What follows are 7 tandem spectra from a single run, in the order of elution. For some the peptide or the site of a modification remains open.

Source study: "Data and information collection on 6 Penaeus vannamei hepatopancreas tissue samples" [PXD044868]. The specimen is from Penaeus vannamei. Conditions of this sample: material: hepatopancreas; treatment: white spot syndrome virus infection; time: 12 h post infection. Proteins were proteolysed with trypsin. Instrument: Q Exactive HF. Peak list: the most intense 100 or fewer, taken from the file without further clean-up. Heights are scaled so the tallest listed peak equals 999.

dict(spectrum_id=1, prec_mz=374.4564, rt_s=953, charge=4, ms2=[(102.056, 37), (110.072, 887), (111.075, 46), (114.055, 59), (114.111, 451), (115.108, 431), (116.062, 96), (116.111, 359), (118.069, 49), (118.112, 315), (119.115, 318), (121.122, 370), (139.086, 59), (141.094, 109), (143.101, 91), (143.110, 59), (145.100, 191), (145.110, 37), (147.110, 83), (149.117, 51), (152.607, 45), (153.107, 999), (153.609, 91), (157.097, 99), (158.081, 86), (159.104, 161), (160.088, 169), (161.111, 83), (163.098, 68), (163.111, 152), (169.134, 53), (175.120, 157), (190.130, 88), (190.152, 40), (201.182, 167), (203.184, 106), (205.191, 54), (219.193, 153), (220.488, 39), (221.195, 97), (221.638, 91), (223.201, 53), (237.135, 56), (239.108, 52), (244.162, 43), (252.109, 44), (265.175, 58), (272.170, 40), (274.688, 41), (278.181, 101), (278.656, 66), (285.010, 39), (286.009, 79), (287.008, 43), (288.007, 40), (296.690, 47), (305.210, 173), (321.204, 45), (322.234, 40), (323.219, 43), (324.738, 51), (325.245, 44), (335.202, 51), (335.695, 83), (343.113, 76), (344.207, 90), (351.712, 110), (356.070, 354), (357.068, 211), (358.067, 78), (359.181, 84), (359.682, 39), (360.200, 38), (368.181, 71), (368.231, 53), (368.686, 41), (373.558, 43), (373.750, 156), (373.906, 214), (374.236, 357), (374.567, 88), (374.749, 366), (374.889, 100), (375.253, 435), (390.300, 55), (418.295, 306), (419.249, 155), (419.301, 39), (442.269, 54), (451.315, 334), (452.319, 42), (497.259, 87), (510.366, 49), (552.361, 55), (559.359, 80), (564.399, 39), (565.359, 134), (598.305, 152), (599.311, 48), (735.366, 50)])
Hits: {"[+304.2054]-NLEVHTHNAR": "70%"}
Labelled peaks: imm E at 102.056, imm H at 110.072, imm H iso1 at 111.075, tag reporter at 114.111, tag reporter at 115.108, tag reporter at 116.111, tag reporter at 118.112, tag reporter at 119.115, tag reporter at 121.122, y1 at 175.120, y6-H2O++ at 359.181, y6-H2O++ iso1 at 359.682, y3 at 360.200, y6++ at 368.181, y6++ iso1 at 368.686, y4 at 497.259, y5 at 598.305, y5 iso1 at 599.311, y6 at 735.366

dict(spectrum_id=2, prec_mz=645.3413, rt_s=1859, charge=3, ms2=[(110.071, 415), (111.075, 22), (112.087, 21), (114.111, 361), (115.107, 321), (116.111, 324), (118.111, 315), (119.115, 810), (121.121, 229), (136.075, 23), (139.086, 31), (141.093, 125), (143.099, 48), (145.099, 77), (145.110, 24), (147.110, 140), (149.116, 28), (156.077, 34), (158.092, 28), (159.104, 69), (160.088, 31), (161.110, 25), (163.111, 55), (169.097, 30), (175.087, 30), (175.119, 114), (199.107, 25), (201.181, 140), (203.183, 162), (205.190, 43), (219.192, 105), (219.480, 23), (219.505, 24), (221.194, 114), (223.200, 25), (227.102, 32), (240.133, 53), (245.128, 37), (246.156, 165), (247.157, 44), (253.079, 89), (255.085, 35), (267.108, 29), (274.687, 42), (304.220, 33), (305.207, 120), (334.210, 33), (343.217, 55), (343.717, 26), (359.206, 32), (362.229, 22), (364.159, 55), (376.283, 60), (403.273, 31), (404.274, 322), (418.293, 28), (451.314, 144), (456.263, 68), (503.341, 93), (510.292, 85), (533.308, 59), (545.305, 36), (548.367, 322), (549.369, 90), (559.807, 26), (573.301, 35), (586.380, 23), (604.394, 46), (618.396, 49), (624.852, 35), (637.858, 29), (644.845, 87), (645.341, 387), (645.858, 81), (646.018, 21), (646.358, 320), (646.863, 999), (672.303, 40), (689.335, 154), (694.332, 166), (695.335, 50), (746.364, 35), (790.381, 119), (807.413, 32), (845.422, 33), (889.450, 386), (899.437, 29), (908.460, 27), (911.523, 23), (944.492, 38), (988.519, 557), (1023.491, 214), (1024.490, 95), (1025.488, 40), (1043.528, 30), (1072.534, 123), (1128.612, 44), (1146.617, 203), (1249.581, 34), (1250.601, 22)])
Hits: {"[+304.2054]-Q[-17.0265]YDITDPEHPK[+304.2054]": "70%"}
Labelled peaks: imm H at 110.071, imm H iso1 at 111.075, tag reporter at 114.111, tag reporter at 115.107, tag reporter at 116.111, tag reporter at 118.111, tag reporter at 119.115, tag reporter at 121.121, imm Y at 136.075, y2++ at 274.687, y3++ at 343.217, y3++ iso1 at 343.717, PEH internal at 364.159, y1 at 451.314, y5++ at 456.263, y2 at 548.367, y2 iso1 at 549.369, precursor+++ at 645.341, b3 at 694.332, b3 iso1 at 695.335, b4-NH3 at 790.381, b4 at 807.413, b5 at 908.460, y5 at 911.523, b6 at 1023.491, b6 iso1 at 1024.490, b6 iso2 at 1025.488, b8 at 1249.581

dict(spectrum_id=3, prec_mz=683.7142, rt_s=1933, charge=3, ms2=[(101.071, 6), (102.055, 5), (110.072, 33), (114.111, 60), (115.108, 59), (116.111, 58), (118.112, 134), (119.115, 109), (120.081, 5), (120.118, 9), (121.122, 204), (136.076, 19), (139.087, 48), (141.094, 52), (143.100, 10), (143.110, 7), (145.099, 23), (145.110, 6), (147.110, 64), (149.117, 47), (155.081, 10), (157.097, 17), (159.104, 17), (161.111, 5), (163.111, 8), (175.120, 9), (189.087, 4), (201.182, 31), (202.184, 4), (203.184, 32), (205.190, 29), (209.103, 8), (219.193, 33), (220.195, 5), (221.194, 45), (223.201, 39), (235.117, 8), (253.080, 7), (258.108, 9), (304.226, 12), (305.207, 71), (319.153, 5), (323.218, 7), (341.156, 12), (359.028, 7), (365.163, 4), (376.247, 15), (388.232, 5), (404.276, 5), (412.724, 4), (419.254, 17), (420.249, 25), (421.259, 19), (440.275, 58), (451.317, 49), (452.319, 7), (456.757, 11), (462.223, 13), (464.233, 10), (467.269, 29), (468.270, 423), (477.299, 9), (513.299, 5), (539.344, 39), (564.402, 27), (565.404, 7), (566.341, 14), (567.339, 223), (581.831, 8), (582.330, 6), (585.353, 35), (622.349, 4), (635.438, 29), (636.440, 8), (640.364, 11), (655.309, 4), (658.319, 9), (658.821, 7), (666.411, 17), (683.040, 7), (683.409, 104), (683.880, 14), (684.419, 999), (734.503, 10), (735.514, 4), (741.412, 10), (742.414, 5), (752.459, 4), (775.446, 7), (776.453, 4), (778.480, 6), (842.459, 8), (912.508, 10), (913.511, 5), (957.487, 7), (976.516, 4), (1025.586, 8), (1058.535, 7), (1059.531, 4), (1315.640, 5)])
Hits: {"[+304.2054]-ATYTTN[+0.9840]TQEVALK[+304.2054]": "90%"}
PTMs: an iTRAQ 8-plex tag on the N-terminus, deamidation on N6 and an iTRAQ 8-plex tag on K13; Explained intensity: 23%; Order not shown by the fragments: Q8-E9
Labelled peaks: imm Q at 101.071, imm E at 102.055, tag reporter at 114.111, tag reporter at 115.108, tag reporter at 116.111, tag reporter at 118.112, tag reporter at 119.115, tag reporter at 120.118, tag reporter at 121.122, imm Y at 136.076, b1 at 376.247, y1 at 451.317, y1 iso1 at 452.319, b2 at 477.299, y2 at 564.402, y2 iso1 at 565.404, b3-H2O at 622.349, y3 at 635.438, y3 iso1 at 636.440, b3 at 640.364, y4 at 734.503, b4 at 741.412, b4 iso1 at 742.414, b5 at 842.459, b6 at 957.487, b7 at 1058.535, b7 iso1 at 1059.531, b9 at 1315.640

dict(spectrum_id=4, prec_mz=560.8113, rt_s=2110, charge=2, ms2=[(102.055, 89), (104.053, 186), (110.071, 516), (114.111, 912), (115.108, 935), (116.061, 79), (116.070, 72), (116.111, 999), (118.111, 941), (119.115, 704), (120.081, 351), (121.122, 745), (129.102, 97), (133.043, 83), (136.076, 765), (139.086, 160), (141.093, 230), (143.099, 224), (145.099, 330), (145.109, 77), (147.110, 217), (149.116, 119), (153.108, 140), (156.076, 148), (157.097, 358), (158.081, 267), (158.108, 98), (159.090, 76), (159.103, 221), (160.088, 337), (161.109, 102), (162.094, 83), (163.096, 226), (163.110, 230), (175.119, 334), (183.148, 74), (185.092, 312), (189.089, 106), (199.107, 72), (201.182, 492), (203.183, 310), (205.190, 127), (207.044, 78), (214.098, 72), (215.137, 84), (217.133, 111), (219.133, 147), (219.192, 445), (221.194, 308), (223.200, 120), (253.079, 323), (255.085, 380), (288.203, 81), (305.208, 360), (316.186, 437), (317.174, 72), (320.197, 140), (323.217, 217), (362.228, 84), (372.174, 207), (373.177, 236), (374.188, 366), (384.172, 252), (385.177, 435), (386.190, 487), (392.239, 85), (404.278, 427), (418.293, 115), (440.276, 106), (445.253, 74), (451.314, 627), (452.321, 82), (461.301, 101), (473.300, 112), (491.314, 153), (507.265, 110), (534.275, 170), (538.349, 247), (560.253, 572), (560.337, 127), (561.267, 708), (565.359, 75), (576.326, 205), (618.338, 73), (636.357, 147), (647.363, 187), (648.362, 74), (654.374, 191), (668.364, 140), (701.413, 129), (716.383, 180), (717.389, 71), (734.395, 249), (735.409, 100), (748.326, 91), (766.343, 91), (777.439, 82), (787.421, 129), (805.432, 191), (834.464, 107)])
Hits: {"[+304.2054]-VGDASAPSL": "85%"}
PTMs: an iTRAQ 8-plex tag on the N-terminus; Explained intensity: 31%; Cleavage: one end was not made by the enzyme; Order not shown by the fragments: S8-L9
Labelled peaks: tag reporter at 114.111, tag reporter at 115.108, tag reporter at 116.111, tag reporter at 118.111, tag reporter at 119.115, tag reporter at 121.122, y2 at 219.133, y3 at 316.186, b1 at 404.278, b2 at 461.301, b3 at 576.326, b4 at 647.363, b4 iso1 at 648.362, b5-H2O at 716.383, b5-H2O iso1 at 717.389, b5 at 734.395, a6 at 777.439, b6-H2O at 787.421, b6 at 805.432

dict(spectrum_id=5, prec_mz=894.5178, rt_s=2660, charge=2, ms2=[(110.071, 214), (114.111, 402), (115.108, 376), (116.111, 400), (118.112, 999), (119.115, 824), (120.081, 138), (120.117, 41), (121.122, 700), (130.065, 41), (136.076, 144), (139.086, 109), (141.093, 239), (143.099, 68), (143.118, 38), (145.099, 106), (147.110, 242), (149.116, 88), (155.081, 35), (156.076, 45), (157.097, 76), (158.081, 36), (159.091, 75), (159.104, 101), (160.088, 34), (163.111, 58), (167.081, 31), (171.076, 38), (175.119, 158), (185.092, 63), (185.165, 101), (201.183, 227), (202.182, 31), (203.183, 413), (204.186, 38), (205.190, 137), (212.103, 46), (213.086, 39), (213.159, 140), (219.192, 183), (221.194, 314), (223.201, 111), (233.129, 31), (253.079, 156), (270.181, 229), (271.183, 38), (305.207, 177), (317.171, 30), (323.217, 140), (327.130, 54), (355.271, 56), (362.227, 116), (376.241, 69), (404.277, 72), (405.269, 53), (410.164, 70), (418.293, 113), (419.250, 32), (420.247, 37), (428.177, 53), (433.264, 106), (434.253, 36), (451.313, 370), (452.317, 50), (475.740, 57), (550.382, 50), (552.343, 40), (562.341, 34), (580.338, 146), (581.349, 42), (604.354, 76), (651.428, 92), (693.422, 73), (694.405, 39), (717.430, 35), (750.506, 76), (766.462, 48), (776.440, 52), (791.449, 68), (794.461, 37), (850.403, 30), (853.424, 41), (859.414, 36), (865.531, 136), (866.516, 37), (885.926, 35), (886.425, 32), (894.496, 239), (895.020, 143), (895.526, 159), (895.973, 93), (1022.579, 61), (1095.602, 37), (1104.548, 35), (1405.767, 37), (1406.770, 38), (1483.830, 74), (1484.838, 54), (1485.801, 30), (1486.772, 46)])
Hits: {"[+304.2054]-GAFITLDSVEK[+304.2054]": "99%"}
PTMs: an iTRAQ 8-plex tag on the N-terminus and an iTRAQ 8-plex tag on K11; Explained intensity: 42%; Cleavage: one end was not made by the enzyme; Order not shown by the fragments: L6-D7, S8-E10
Labelled peaks: tag reporter at 114.111, tag reporter at 115.108, tag reporter at 116.111, tag reporter at 118.112, tag reporter at 119.115, tag reporter at 120.117, tag reporter at 121.122, whole tag at 305.207, b1 at 362.227, a2 at 405.269, b2 at 433.264, y1 at 451.313, y1 iso1 at 452.317, a3 at 552.343, y2-H2O at 562.341, b3 at 580.338, b4 at 693.422, y4 at 766.462, b5-H2O at 776.440, b5 at 794.461, b7 at 1022.579, y7 at 1095.602

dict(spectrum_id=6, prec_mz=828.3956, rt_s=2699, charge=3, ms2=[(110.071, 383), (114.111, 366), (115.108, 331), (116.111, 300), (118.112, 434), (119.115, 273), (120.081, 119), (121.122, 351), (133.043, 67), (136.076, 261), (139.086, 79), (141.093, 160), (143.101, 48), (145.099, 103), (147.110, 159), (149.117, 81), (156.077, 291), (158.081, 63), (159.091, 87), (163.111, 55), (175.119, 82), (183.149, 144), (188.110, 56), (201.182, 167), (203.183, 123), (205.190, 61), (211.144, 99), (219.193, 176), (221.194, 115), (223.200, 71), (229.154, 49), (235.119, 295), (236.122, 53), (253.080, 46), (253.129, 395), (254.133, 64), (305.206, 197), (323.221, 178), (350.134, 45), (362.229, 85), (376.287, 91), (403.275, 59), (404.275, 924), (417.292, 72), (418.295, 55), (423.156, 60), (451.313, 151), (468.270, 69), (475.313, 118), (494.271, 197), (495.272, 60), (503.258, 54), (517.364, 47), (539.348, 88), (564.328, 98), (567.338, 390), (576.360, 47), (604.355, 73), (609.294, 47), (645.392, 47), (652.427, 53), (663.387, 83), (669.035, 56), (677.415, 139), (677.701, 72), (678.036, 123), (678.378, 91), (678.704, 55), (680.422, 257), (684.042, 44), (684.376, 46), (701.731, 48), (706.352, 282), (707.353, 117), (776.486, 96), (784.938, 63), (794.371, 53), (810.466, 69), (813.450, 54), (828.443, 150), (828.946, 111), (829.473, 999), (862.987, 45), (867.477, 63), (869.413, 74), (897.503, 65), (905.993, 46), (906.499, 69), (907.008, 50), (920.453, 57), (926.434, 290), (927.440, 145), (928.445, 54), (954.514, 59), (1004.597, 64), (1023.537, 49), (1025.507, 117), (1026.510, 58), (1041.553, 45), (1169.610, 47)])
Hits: {"[+304.2054]-GITSFGSSAGC[+57.0215]EVGYPDAFTR": "99%"}
PTMs: an iTRAQ 8-plex tag on the N-terminus and carbamidomethylation on C11; Explained intensity: 34%; Cleavage: one end was not made by the enzyme; Order not shown by the fragments: A9-G10, C11-E12, A18-T20
Labelled peaks: tag reporter at 114.111, tag reporter at 115.108, tag reporter at 116.111, tag reporter at 118.112, tag reporter at 119.115, tag reporter at 121.122, imm C(cam) at 133.043, imm Y at 136.076, y1 at 175.119, b1 at 362.229, b2 at 475.313, y4 at 494.271, y4 iso1 at 495.272, b3 at 576.360, y5 at 609.294, b4-H2O at 645.392, b4 at 663.387, y6 at 706.352, y6 iso1 at 707.353, b5 at 810.466, b6 at 867.477, y7 at 869.413, y8 at 926.434, y8 iso1 at 927.440, y8 iso2 at 928.445, b7 at 954.514, b8-H2O at 1023.537, y9 at 1025.507, y9 iso1 at 1026.510, b8 at 1041.553, b10 at 1169.610

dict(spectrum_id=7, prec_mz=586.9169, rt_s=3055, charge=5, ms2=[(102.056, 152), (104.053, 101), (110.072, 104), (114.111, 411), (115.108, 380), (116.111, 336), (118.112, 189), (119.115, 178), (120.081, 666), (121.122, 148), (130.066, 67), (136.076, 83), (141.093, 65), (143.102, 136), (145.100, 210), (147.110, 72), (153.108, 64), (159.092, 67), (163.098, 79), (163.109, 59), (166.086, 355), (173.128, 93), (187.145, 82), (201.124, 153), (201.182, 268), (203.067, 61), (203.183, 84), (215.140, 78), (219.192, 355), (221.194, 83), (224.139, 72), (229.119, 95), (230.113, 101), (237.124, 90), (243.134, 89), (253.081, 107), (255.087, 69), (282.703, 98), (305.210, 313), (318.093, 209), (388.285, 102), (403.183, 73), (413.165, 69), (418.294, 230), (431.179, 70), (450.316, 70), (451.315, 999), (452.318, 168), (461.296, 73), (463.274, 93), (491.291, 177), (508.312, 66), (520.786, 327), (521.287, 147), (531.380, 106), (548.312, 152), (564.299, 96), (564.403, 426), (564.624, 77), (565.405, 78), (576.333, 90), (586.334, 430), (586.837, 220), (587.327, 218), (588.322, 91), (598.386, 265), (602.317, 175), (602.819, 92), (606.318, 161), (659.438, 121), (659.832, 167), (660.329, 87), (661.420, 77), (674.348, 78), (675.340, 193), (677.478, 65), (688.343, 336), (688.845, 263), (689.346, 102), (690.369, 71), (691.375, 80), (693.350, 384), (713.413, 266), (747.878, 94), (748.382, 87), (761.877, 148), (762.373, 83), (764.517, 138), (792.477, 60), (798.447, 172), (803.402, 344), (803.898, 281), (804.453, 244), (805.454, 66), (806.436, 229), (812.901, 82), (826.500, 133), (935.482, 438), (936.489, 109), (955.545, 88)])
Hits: {"[+304.2054]-IIQHEDYN[+0.9840]GFTISN[+0.9840]DISLLK[+304.2054]": "45%", "[+304.2054]-IIQHEDYN[+0.9840]GFTLSN[+0.9840]DISLLK[+304.2054]": "40%", "[+304.2054]-IIQHEDYN[+0.9840]GFTISNDISLLK[+304.2054] at M+1": "10%"}
Labelled peaks (first sequence): imm E at 102.056, imm H at 110.072, tag reporter at 114.111, tag reporter at 115.108, tag reporter at 116.111, tag reporter at 118.112, tag reporter at 119.115, tag reporter at 121.122, imm Y at 136.076, y2++ at 282.703, whole tag at 305.210, SN[+0.9840]D internal at 318.093, b1 at 418.294, ISN[+0.9840]D internal at 431.179, y1 at 451.315, y1 iso1 at 452.318, b5++ at 463.274, b6++ at 520.786, b6++ iso1 at 521.287, b2 at 531.380, y2 at 564.403, y2 iso1 at 565.405, b7++ at 602.317, b7++ iso1 at 602.819, b3 at 659.438, b8++ at 659.832, b8++ iso1 at 660.329, y3 at 677.478, b9++ at 688.343, b9++ iso1 at 688.845, b9++ iso2 at 689.346, b10++ at 761.877, b10++ iso1 at 762.373, y4 at 764.517, y12-NH3++ at 798.447, b11-H2O++ at 803.402, b11-H2O++ iso1 at 803.898